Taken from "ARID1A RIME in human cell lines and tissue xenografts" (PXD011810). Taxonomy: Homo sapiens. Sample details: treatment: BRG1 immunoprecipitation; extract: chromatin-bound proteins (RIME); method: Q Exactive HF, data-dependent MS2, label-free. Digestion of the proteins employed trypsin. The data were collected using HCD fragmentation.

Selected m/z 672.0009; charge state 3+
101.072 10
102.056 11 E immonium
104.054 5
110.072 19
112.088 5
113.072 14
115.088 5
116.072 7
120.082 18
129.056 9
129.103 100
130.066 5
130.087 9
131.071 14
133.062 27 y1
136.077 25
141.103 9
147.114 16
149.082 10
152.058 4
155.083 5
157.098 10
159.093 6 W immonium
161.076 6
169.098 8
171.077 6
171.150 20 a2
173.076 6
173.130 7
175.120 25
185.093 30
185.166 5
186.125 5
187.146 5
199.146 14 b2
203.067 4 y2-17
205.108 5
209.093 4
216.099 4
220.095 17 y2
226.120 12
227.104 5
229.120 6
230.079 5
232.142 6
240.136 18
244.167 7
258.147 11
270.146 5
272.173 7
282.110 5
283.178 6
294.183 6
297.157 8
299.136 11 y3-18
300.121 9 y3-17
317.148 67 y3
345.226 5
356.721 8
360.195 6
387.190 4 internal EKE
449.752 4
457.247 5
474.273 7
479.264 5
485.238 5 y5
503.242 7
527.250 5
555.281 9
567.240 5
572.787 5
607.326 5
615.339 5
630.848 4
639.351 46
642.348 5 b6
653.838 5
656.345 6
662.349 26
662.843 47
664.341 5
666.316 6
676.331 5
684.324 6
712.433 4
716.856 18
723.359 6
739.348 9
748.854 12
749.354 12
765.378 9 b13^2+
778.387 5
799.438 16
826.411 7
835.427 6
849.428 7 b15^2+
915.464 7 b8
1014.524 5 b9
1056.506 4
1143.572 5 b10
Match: VVEKADSWVEKEEPAPSN (99%)
Mods: none
Elemental formula: C88H136N22O32
Monoisotopic mass: 2012.9691 Da
Error: +5.8 ppm
Matched intensity: 21%
Bonds covered: 9 of 17
Organism: Homo sapiens
Residues whose order the peaks leave open: E3-D6, S7-W8, K11-E13, P14-A15